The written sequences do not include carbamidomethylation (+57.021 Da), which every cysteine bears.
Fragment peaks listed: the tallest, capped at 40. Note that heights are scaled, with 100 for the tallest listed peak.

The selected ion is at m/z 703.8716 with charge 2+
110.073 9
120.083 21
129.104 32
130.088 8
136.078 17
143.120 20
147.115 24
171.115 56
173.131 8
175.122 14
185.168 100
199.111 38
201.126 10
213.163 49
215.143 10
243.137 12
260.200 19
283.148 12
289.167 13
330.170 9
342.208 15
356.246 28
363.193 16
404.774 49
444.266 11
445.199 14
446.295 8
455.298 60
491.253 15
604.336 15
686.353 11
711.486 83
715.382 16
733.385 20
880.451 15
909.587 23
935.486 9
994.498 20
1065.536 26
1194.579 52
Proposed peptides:
- VIEANFEIQSEK (confidence 0.99)
Chemical formula: C62H99N15O22
Precursor error: +14.0 ppm
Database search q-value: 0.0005
Neutral mass: 1405.729 Da
Order taken from the database: V1-I2, S10-E11
Peak identities:
  147.115 y1
  363.193 y3
  491.253 y4
  604.336 y5
  733.385 y6
  880.451 y7
  994.498 y8
  1065.536 y9
  1194.579 y10
  213.163 b2
  342.208 b3
  129.104 y1-H2O
  130.088 y1-NH3
  185.168 a2
  215.143 int(IE-CO)
  243.137 int(IE)
  120.083 immonium F

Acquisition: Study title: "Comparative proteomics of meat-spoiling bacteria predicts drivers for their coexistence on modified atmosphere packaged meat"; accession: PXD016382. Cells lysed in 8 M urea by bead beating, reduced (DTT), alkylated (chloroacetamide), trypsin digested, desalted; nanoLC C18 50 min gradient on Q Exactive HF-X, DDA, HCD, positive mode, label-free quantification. Sample conditions: material: bacterial cells; medium: meat simulation medium; time: exponential growth phase. Digestion was done with trypsin. Instrument = Q Exactive HF-X; fragmentation = HCD.